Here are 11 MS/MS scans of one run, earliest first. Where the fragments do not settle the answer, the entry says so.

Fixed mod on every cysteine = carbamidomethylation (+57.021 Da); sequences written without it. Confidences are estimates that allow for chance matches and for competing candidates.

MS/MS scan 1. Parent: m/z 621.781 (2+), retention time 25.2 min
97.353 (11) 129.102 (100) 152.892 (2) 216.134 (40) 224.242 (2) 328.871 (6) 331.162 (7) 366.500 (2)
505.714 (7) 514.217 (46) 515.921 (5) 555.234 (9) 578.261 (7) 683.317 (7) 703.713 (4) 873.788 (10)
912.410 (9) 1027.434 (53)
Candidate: SKN[Deamidated]DNKYGCR (0.95)
Calculated mass: 1241.5459 Da | From protein: Adenosylhomocysteinase (ahcY, A5WA09) | Species: Pseudomonas putida | Order taken from the database: D4-N5, Y7-R10
Assignments: 555.234 y4, 683.317 y5, 912.410 y7, 1027.434 y8, 514.217 y8^2, 578.261 y9^2, 216.134 b2, 331.162 b3

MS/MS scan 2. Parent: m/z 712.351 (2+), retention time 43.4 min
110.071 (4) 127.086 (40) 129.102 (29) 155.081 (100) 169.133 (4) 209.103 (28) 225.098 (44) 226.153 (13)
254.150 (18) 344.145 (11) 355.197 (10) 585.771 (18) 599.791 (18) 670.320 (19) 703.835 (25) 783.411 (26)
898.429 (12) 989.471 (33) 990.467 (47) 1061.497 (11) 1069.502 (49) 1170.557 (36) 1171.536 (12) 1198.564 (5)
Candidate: GPVTGNN[Deamidated]ISHANNK (0.85); else something unlisted (0.15)
Calculated mass: 1422.6852 Da | From protein: Large ribosomal subunit protein bL28 (rpmB, Q88C99) | Species: Pseudomonas putida | Order taken from the database: G1-P2, G5-N6, S9-K14
Assignments: 670.320 y6, 783.411 y7, 898.429 y8, 1069.502 y10, 1170.557 y11, 585.771 y11^2, 155.081 b2, 254.150 b3, 355.197 b4, 129.102 y1-H2O, 127.086 a2, 226.153 a3, 703.835 p-NH3^2, 209.103 int(HA), 225.098 int(SH), 110.071 imm(H)

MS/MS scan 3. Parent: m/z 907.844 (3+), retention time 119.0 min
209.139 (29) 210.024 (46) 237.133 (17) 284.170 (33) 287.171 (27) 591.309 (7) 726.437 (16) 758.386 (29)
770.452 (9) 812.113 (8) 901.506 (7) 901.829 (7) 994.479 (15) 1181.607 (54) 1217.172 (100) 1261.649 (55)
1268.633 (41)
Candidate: TGKPVNIKKPQFLSPSQMQNIVHK with an M+2 precursor (0.60); else something unlisted (0.40)
Assignments: 284.170 y2, 1181.607 y10, 591.309 y10^2, 1268.633 y11, 1217.172 y21^2, 287.171 b3, 726.437 b13^2, 901.506 p-NH3^3, 209.139 int(VH-CO), 237.133 int(VH)

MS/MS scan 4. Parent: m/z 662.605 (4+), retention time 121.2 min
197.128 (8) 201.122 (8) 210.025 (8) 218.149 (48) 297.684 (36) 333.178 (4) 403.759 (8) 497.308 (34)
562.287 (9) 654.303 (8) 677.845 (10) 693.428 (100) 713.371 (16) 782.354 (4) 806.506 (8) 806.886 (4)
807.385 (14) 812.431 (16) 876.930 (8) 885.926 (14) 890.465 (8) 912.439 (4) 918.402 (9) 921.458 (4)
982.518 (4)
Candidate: SAKPIPVIAGTGANSTAEAVHLTQN[Deamidated]AK (0.85); else SAKPIPVIAGTGANSTAEAVHLTQ[Deamidated]NAK (0.05)
Calculated mass: 2646.3977 Da | From protein: 4-hydroxy-tetrahydrodipicolinate synthase (dapA, Q88NH2) | Species: Pseudomonas putida | Order taken from the database: S1-I5, G10-T11, G12-E18, A19-V20, H21-L22, T23-Q24, A26-K27
Assignments, assuming the first: 218.149 y2, 333.178 y3, 562.287 y5, 812.431 y7, 982.518 y9, 806.886 y16^2, 885.926 y18^2, 921.458 y19^2, 497.308 b5, 297.684 b6^2, 693.428 b7, 806.506 b8, 403.759 b8^2, 201.122 y2-NH3, 876.930 y18-H2O^2, 912.439 y19-H2O^2, 197.128 int(PV)

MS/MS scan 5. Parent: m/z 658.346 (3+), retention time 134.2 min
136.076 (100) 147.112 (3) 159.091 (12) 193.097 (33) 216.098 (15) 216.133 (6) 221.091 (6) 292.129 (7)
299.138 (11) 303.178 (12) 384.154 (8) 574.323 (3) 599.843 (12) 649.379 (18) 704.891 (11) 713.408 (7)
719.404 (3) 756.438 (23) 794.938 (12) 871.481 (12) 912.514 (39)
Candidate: GYYYQVASKPLQGIAADK with an M+1 precursor (0.90)
Calculated mass: 1971.0102 Da | From protein: L-pipecolate oxidase (amaA, Q88CC4) | Species: Pseudomonas putida | Order taken from the database: G1-Y2, A7-K9, P10-Q12, G13-D17
Assignments: 147.112 y1, 574.323 y6, 912.514 y9, 599.843 y12^2, 649.379 y13^2, 713.408 y14^2, 794.938 y15^2, 221.091 b2, 384.154 b3, 704.891 y14-NH3^2, 193.097 a2, 216.133 int(SK), 292.129 int(YQ), 136.076 imm(Y)

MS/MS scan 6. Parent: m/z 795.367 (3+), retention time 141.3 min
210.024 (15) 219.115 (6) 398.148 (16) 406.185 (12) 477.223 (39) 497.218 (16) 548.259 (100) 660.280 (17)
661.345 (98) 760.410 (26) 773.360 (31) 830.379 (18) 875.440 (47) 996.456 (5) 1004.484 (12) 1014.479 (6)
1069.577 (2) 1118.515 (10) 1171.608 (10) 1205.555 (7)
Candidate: MEHVYLGPSYSNEDVIAACAR with an M+2 precursor (0.99)
Calculated mass: 2381.0780 Da | From protein: Carbamoyltransferase (PP_4944, Q88D83) | Species: Pseudomonas putida | Order taken from the database: M1-H3, P8-S9, C19-R21
Assignments: 406.185 y3, 477.223 y4, 548.259 y5, 661.345 y6, 760.410 y7, 875.440 y8, 1004.484 y9, 1118.515 y10, 1205.555 y11, 398.148 b3, 497.218 b4, 660.280 b5, 773.360 b6, 830.379 b7, 1014.479 b9, 996.456 b9-H2O

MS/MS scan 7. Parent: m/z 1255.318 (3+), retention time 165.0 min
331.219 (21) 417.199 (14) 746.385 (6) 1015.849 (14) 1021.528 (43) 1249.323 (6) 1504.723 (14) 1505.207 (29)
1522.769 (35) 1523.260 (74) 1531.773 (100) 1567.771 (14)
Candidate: VTSEVLAPPANNGDVVVVQTQDDRLIGLDAATGDRR with an M+2 precursor (0.55); else something unlisted (0.45)
Assignments: 331.219 y2, 746.385 y7, 1531.773 y29^2, 417.199 b4, 1522.769 y29-H2O^2, 1523.260 y29-NH3^2

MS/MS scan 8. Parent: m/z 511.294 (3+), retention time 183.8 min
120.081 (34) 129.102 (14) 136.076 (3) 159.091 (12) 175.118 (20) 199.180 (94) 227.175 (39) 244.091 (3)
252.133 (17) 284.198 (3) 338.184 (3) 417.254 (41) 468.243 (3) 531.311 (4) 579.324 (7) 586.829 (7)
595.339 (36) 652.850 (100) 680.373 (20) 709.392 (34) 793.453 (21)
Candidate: LLDQLDFELIRR with an M+1 precursor (0.99)
Calculated mass: 1529.8566 Da | From protein: Muramoyltetrapeptide carboxypeptidase (PP_4799, Q88DM6) | Species: Pseudomonas putida | Order taken from the database: L5-D6, F7-R11
Assignments: 175.118 y1, 417.254 y6^2, 531.311 y8^2, 595.339 y9^2, 652.850 y10^2, 709.392 y11^2, 227.175 b2, 586.829 y9-NH3^2, 199.180 a2, 244.091 int(DQ), 120.081 imm(F)

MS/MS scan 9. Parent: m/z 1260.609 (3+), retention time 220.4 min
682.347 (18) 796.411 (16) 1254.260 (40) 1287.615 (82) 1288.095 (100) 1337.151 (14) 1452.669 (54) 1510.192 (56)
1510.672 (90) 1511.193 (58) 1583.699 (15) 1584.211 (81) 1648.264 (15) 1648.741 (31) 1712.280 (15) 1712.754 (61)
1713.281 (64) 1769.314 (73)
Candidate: IKIEQFDCAVFNGEYVTGDIDEAYLDRIEQAR with an M+2 precursor (0.80); else IKIEQ[Deamidated]FDCAVFNGEYVTGDIDEAYLDRIEQAR with an M+1 precursor (0.10)
From protein: Amidophosphoribosyltransferase (purF, Q88LD5) | Species: Pseudomonas putida
Assignments, assuming the first: 682.347 y11^2, 796.411 y13^2, 1287.615 y22^2, 1337.151 y23^2, 1452.669 y25^2, 1510.192 y26^2, 1583.699 y27^2, 1712.280 y29^2, 1254.260 p-NH3^3, 1584.211 y27^2 iso1

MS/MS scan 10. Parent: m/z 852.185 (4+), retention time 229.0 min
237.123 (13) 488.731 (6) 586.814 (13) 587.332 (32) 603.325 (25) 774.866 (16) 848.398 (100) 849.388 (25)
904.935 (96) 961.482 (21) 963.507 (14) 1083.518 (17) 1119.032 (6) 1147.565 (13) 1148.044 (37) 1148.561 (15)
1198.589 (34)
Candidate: AKVEVLLEQTGADELIFTCDLYEHADRIR with an M+1 precursor (0.85); else something unlisted (0.15)
Calculated mass: 3403.7082 Da | From protein: Luciferase-like monooxygenase (PP_0088, Q88RP1) | Species: Pseudomonas putida | Order taken from the database: A1-T10, D13-E14, T18-D20, L21-R29
Assignments: 586.814 y9^2, 774.866 y12^2, 848.398 y13^2, 904.935 y14^2, 961.482 y15^2, 1083.518 y17^2, 1119.032 y18^2, 1147.565 y19^2

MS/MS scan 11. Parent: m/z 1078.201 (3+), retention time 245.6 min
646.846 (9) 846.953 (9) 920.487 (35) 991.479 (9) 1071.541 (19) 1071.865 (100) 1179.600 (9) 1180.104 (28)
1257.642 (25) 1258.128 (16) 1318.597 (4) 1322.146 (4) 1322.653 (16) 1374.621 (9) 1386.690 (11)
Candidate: QMAKEEGVANAFDFPGFVPAYIRPLFCR with an M+2 precursor (0.65); else QMAKEEGVAN[Deamidated]AFDFPGFVPAYIRPLFCR with an M+1 precursor (0.20); else something unlisted (0.15)
From protein: Urocanate hydratase (hutU, Q88CZ6) | Species: Pseudomonas putida
Assignments, assuming the first: 646.846 y10^2, 846.953 y14^2, 920.487 y15^2, 1179.600 y20^2, 1257.642 y22^2, 1322.146 y23^2, 1386.690 y24^2, 1374.621 b13-NH3, 1071.541 p-H2O^3, 1071.865 p-NH3^3, 1180.104 y20^2 iso1, 1322.653 y23^2 iso1

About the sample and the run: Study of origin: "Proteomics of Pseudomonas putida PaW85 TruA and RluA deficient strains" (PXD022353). Source organism: Pseudomonas putida KT2440. Conditions of this sample: strain: PaW85 (KT2440 isogenic); material: whole cells; genotype: wild type; medium: M9 glucose + casamino acids; time: mid-log phase. Protease: trypsin. The data come from LTQ Orbitrap XL.